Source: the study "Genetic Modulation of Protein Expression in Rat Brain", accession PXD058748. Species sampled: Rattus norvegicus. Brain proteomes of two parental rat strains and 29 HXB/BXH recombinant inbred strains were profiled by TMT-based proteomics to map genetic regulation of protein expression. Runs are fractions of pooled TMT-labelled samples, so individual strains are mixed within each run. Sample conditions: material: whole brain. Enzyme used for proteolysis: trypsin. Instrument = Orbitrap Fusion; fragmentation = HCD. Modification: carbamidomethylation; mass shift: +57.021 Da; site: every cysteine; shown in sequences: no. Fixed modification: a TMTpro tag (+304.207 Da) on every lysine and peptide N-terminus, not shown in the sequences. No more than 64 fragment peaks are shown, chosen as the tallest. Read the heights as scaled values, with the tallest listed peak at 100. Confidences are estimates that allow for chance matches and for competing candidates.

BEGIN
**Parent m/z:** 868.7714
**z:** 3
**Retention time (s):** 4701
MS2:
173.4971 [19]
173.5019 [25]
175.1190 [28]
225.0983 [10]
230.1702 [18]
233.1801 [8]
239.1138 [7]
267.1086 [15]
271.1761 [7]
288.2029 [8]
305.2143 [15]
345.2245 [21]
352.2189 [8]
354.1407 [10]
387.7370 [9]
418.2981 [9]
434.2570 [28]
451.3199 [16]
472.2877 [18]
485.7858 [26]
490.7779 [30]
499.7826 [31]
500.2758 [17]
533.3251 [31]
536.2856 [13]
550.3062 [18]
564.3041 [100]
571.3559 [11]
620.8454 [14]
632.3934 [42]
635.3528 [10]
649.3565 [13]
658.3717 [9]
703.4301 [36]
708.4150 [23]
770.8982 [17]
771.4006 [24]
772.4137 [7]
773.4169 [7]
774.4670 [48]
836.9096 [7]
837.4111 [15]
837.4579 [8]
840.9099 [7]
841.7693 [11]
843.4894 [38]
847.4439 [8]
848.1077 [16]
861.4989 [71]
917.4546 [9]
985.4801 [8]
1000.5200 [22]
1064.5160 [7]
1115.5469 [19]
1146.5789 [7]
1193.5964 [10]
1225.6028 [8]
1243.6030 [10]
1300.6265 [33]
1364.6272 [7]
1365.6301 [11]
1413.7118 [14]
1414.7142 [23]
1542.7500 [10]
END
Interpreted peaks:
- 175.1190: y1
- 288.2029: y2
- 536.2856: y4
- 635.3528: y5
- 772.4137: y6
- 1064.5160: y8
- 1364.6272: y11
- 434.2570: b1
- 533.3251: b2
- 632.3934: b3
- 703.4301: b4
- 774.4670: b5
- 861.4989: b6
- 499.7826: b7 2+
- 564.3041: b8 2+
- 620.8454: b9 2+
- 649.3565: b10 2+
- 770.8982: b12 2+
- 985.4801: b15 2+
- 271.1761: y2-NH3
- 472.2877: y4-CH4SO
- 571.3559: y5-CH4SO
- 708.4150: y6-CH4SO
- 837.4579: y7-CH4SO
- 1000.5200: y8-CH4SO
- 1115.5469: y9-CH4SO
- 1243.6030: y10-CH4SO
- 1300.6265: y11-CH4SO
- 1413.7118: y12-CH4SO
- 1542.7500: y13-CH4SO
- 843.4894: b6-H2O
- 490.7779: b7-H2O 2+
- 847.4439: parent-CH4SO 3+
- 225.0983: int SH
- 239.1138: int HE-CO
- 267.1086: int HE
- 354.1407: int SHE
- 305.2143: intact tag
- 771.4006: b12 2+ iso1
- 1365.6301: y11 iso1
- 1414.7142: y12-CH4SO iso1
Proposed peptide: EVVAASHELGQDYEHVTM[Oxidation]LR
Match confidence: 99%
Modified residues: oxidation on M18; Molecular formula: C106[13C]7H179N29[15N]2O37S; Precursor mass error: -1.9 ppm; Intensity explained: 75%; Bonds covered: 16 of 19; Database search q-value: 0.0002; Protein: Spectrin beta chain, non-erythrocytic 2 (Sptbn2, Q9QWN8); Species: Rattus norvegicus; Measured neutral mass: 2603.292 Da; Order not fixed by the main ion series: Q11-D12, Y13-E14, T17-M18